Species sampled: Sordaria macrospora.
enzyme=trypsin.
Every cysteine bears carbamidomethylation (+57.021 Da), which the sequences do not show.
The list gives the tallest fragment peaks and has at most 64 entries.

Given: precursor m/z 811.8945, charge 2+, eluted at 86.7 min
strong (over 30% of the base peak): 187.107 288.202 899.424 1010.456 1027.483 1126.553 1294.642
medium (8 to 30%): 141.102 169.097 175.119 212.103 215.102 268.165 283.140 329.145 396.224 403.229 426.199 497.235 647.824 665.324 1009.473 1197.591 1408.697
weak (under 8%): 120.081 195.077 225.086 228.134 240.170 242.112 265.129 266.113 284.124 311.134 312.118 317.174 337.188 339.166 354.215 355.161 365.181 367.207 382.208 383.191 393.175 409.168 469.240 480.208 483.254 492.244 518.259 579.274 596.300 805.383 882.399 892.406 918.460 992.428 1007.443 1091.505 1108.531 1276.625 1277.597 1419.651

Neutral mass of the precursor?
Using (m/z − 1.00728) × 2, the mass is 1621.774 Da.

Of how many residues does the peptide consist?
14 amino acid residues.

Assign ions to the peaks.
m/z 175.119: y1
m/z 288.202: y2
m/z 403.229: y3
m/z 518.259: y4
m/z 665.324: y5
m/z 899.424: y7
m/z 1027.483: y8
m/z 1126.553: y9
m/z 1197.591: y10
m/z 1294.642: y11
m/z 647.824: y11²⁺
m/z 215.102: b2
m/z 329.145: b3
m/z 426.199: b4
m/z 497.235: b5
m/z 596.300: b6
m/z 882.399: y7-NH3
m/z 1009.473: y8-H2O
m/z 1010.456: y8-NH3
m/z 1108.531: y9-H2O
m/z 1276.625: y11-H2O
m/z 311.134: b3-H2O
m/z 312.118: b3-NH3
m/z 409.168: b4-NH3
m/z 480.208: b5-NH3
m/z 579.274: b6-NH3
m/z 187.107: a2
m/z 469.240: a5
m/z 141.102: int PA-CO
m/z 169.097: int PA
m/z 212.103: int NP
m/z 228.134: int VQ
m/z 268.165: int PAV
m/z 283.140: int NPA
m/z 382.208: int VNPA
m/z 396.224: int PAVQ
m/z 483.254: int PAVQS
m/z 120.081: F immonium

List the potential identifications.
DVNPAVQSFFDDLR
Confidence: very strong

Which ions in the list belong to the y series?
y1, y2, y3, y4, y5, y7, y8, y9, y10 and y11.

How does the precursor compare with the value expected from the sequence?
The theoretical value, m/z 811.8941, yields a relative error of +0.5 ppm.